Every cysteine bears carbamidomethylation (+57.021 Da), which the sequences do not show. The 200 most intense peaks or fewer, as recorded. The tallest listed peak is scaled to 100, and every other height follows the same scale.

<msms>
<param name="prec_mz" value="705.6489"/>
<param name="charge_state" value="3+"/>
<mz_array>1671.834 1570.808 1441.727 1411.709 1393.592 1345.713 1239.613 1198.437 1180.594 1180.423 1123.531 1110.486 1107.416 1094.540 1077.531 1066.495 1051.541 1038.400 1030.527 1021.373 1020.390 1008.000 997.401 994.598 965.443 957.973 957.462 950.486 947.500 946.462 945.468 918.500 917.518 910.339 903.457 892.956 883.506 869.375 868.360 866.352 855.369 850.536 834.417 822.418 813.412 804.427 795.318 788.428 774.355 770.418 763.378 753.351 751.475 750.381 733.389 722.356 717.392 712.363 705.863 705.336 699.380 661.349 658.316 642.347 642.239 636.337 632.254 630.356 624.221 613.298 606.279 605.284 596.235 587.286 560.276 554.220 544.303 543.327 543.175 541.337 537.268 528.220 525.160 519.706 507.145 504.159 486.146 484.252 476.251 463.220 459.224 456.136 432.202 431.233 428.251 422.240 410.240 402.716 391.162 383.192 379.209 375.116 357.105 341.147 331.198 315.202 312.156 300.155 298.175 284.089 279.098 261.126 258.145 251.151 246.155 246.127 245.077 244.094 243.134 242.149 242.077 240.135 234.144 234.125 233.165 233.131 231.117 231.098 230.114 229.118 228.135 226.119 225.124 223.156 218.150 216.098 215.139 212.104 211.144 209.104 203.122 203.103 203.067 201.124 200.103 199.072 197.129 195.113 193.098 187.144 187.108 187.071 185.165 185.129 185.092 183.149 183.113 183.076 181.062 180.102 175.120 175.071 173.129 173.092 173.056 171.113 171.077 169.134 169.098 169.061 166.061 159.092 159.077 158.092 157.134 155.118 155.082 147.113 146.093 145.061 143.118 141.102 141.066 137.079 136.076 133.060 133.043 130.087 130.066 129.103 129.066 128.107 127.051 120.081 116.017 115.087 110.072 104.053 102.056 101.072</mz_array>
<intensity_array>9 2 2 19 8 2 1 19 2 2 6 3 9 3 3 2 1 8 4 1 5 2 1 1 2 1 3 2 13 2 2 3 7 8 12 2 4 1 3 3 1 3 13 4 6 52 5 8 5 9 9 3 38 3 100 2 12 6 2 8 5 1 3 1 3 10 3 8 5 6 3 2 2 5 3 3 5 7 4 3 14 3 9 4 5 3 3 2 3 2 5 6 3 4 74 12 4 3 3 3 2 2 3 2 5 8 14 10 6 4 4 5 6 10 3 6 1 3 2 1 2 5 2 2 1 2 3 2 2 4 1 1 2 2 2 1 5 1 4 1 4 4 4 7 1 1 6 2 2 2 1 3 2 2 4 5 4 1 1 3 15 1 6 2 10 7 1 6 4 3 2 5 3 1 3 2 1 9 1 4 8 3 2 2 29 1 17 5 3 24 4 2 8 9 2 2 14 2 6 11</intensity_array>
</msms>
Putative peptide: GDSDEKYDQCIAPVDFQK (near certain)
Formula: C90H135N23O34S
Share of listed intensity explained: 37%
Observed mass: 2113.925 Da
Residues the ladder does not order: G1-D2, S3-D4, F16-Q17
Labelled peaks: 147.113 = y1 +K; 422.240 = y3 +FQ; 537.268 = y4 +D; 636.337 = y5 +V; 733.389 = y6 +P; 804.427 = y7 +A; 402.716 = y7++; 917.518 = y8 +I; 173.056 = b2 +GD; 375.116 = b4 +SD; 504.159 = b5 +E; 632.254 = b6 +K; 795.318 = b7 +Y; 910.339 = b8 +D; 1038.400 = b9 +Q; 519.706 = b9++; 1198.437 = b10 +C; 129.103 = y1-H2O; 130.087 = y1-NH3; 258.145 = y2-NH3; 242.077 = b3-H2O; 357.105 = b4-H2O; 486.146 = b5-H2O; 1020.390 = b9-H2O; 1021.373 = b9-NH3; 1180.423 = b10-H2O; 145.061 = a2; 312.156 = PVD internal; 383.192 = APVD internal; 391.162 = DFQ internal; 459.224 = PVDF internal; 587.286 = PVDFQ internal; 101.072 = imm Q; 102.056 = imm E; 120.081 = imm F; 133.043 = imm C(cam); 136.076 = imm Y; 137.079 = imm Y M+1

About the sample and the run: The sample derives from Trypanosoma brucei. Sample details: material: cells; time: bloodstream form. For digestion, trypsin was used. Tandem mass spectra were obtained on Q Exactive. The peak lists were processed by MaxQuant, which moves fragments of known charge to their 1+ m/z.